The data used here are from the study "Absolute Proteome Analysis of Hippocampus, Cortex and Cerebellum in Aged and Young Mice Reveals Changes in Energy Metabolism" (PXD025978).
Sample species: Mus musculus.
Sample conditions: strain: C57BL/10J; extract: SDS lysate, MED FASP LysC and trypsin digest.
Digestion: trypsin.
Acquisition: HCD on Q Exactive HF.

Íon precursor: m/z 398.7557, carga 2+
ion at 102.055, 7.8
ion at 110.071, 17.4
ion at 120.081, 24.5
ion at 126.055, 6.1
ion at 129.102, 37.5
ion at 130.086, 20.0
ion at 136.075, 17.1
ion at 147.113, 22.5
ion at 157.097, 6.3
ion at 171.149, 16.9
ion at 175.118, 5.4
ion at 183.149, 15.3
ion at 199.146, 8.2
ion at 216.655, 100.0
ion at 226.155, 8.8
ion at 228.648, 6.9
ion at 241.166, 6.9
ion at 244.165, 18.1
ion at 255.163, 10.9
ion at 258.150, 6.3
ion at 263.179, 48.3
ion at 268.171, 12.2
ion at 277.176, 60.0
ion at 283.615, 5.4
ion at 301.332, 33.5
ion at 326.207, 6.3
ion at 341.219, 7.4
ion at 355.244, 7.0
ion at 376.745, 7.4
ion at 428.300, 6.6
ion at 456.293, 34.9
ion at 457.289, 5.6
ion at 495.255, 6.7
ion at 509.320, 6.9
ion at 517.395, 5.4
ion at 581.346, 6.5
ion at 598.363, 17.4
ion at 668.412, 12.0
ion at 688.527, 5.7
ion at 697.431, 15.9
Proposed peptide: VVRTPPK
Estimated confidence: 99%
Modified residues: none | Formula: C36H65N11O9 | Precursor error: +0.2 ppm | Protein: Microtubule-associated protein tau (Mapt, P10637) | Residues: 520-526 | Termini: one end was not made by the enzyme | Order not fixed by the main ion series: none
Peak assignments: 129.102 is y1-H2O | 130.086 is y1-NH3 | 147.113 is y1 | 171.149 is a2 | 199.146 is b2 | 226.155 is y2-H2O | 228.648 is b4++ | 244.165 is y2 | 268.171 is b5-H2O++ | 277.176 is b5++ | 341.219 is y3 | 355.244 is b3 | 428.300 is a4 | 456.293 is b4 | 581.346 is y5-NH3 | 598.363 is y5 | 697.431 is y6